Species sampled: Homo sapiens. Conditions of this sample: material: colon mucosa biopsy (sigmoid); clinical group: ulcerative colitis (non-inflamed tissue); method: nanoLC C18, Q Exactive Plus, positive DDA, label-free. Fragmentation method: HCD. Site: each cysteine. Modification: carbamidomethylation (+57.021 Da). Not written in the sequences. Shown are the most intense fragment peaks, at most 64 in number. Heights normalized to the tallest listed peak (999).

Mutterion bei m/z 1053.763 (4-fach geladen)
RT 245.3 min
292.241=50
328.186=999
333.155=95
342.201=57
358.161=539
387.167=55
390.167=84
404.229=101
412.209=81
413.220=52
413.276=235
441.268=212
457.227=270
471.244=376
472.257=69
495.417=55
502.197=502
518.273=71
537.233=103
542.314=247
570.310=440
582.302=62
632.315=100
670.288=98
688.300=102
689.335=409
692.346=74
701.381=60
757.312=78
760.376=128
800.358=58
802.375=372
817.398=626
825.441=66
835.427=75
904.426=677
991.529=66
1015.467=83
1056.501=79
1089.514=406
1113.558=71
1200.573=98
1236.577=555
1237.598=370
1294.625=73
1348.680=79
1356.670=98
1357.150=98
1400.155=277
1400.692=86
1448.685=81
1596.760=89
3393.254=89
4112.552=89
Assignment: LVDLEPGTMDSVRSGPFGQ[Deamidated]IFRPDNFVFGQSGAGNNWAK
Posterior probability: 0.35
Alternative assignments: LVDLEPGTMDSVRSGPFGQIFRPDNFVFGQSGAGNNWAK at M+1 - 0.25; LVDLEPGTMDSVRSGPFGQIFRPDN[Deamidated]FVFGQSGAGNNWAK - 0.25
Observed mass: 4211.023 Da
Marked peaks for the first candidate:
* 328.19 = b3
* 904.43 = y9
* 817.40 = y8
* 1236.58 = y12
* 358.16 = int(DLE)
* 502.20 = int(PGTMD)
* 570.31 = b5
* 689.34 = y6
* 1089.51 = y11
* 1400.16 = y26²⁺
* 457.23 = int(VDLE)
* 542.31 = a5
* 413.28 = a4
* 441.27 = b4
* 760.38 = y7
* 404.23 = y3
* 632.32 = y5
* 1357.15 = b25-NH3²⁺
* 1356.67 = y25²⁺
* 333.16 = int(FGQ)
* 1596.76 = y15
* 1015.47 = y10-NH3
* 1056.50 = y19²⁺
* 518.27 = y4
* 825.44 = b8
* 800.36 = y8-NH3
* 387.17 = int(PGTM)